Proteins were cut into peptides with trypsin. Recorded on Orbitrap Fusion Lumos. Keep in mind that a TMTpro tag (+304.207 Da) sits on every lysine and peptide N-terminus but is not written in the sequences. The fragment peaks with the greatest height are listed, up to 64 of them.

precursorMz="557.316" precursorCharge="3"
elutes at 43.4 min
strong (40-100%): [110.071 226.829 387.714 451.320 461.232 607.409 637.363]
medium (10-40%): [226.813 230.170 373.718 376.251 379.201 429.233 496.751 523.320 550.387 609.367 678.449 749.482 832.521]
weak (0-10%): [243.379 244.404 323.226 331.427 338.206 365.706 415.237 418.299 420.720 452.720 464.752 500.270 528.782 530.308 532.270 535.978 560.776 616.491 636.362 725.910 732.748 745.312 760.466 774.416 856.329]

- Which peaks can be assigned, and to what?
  {"y1": 451.320, "y2": 550.387, "y3": 607.409, "y4": 678.449, "y5": 749.482, "b1": 376.251, "b2": 523.320, "b3": 637.363, "b4": 774.416, "b4++": 387.714, "b5++": 461.232, "b6++": 496.751, "b7++": 532.270, "b8++": 560.776, "y6-CH4SO": 832.521, "b4-NH3++": 379.201, "b5-NH3++": 452.720, "a3": 609.367, "Imm-H": 110.071}

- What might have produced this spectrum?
    AFNHM[+15.9949]AAGVK 0.99